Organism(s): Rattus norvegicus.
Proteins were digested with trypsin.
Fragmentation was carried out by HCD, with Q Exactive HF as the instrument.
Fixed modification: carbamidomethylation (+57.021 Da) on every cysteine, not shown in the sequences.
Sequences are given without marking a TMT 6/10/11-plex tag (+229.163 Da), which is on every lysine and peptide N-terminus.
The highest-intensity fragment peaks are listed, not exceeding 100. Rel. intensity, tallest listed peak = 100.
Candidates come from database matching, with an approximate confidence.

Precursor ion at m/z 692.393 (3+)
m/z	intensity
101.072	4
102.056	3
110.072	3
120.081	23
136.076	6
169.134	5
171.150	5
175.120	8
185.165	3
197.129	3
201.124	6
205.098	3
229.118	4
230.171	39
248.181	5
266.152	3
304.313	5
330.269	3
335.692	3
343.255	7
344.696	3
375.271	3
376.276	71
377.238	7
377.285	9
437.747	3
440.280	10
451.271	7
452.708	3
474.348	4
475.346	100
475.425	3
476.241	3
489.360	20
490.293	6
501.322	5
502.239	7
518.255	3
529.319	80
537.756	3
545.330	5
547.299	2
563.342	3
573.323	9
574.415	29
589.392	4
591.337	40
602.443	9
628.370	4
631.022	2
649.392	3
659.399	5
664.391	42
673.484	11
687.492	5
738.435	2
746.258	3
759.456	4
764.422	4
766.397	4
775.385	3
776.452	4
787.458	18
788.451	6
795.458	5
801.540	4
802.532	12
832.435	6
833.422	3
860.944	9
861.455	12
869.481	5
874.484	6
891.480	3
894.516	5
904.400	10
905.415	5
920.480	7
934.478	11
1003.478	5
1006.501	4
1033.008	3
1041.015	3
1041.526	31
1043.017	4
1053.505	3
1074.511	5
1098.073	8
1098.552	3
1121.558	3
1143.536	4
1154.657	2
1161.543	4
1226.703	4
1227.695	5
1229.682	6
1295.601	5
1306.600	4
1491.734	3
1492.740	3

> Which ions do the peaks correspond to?
- 376.276: y1
- 489.360: y2
- 602.443: y3
- 673.484: y4
- 801.540: y5
- 518.255: b2
- 904.400: b5
- 1003.478: b6
- 1074.511: b7
- 1161.543: b8
- 1143.536: b8-H2O
- 101.072: imm. Q
- 102.056: imm. E
- 230.171: tag ion

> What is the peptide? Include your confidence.
QCQEEVASLQAILK
How sure: very strong, 99%

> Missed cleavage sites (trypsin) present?
Missed cleavages: none.